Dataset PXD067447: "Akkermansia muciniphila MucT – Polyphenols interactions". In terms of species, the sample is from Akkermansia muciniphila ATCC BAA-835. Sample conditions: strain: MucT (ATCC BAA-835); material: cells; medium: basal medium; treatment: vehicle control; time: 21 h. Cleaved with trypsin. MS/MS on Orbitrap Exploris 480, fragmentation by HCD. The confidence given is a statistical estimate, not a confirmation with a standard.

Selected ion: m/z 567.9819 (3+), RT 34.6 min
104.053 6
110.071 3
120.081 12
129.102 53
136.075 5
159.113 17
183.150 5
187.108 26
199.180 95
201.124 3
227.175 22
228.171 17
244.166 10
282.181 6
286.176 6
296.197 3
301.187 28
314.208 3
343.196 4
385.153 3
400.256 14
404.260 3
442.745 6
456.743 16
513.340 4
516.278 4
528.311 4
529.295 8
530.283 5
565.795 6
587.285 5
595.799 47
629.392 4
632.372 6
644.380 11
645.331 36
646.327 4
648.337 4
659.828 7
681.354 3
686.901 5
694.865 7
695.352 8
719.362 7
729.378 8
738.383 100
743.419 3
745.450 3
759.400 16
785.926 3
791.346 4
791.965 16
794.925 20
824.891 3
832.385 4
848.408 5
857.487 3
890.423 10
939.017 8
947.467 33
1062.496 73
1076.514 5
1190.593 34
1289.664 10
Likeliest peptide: IISVVKDGMDMIVGPK (prob. 99%)
Molecular formula: C75H132N18O22S2
Theoretical neutral mass: 1700.9205 Da
Mass error: +2.0 ppm
Intensity explained: 79%
Backbone bonds with an ion: 13 of 15
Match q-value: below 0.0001
Annotated peaks: 104.05: imm(M); 129.10: y1-H2O; 159.11: int SV-CO; 187.11: int SV; 199.18: a2; 201.12: int IS; 227.18: b2; 228.17: int VK; 244.17: y2; 286.18: int SVV; 296.20: b3-H2O; 301.19: y3; 314.21: b3; 343.20: int VKD; 400.26: y4; 513.34: y5; 530.28: y15^3; 587.29: y11-NH3^2; 595.80: y11^2; 644.38: y6; 645.33: y12^2; 694.87: y13^2; 729.38: y14-H2O^2; 738.38: y14^2; 759.40: y7; 785.93: y15-H2O^2; 794.93: y15^2; 947.47: y9; 1062.50: y10; 1190.59: y11; 1289.66: y12